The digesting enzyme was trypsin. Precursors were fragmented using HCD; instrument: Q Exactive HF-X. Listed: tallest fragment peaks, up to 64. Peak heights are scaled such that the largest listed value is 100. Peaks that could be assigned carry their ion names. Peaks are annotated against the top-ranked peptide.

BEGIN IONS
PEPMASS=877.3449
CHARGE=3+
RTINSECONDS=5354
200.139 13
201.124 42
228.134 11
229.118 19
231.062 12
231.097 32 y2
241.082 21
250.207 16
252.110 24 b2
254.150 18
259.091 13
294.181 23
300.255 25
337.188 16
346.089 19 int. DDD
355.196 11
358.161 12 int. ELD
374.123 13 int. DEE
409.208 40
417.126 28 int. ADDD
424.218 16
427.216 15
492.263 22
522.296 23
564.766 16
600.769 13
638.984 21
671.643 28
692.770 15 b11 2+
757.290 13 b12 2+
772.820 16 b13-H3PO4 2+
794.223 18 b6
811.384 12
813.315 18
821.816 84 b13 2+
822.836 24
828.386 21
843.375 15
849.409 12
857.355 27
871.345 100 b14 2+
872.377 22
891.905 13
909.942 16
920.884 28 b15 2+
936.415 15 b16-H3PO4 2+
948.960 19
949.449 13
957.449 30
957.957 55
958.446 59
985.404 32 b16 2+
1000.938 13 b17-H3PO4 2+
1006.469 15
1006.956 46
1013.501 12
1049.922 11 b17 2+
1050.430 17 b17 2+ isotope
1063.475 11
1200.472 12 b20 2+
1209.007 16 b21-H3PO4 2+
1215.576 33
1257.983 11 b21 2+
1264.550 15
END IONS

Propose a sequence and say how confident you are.
HNS(+79.97)MEDAR(+6.02)ELDEEVVEEADDDP, probability 99%

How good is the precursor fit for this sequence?
The error is +0.8 ppm relative to the theoretical m/z of 877.3442.

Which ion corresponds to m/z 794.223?
The peak at m/z 794.223 is assigned to b6, which represents the first 6 residues (HNSMED), charge 1+.

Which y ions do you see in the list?
y2.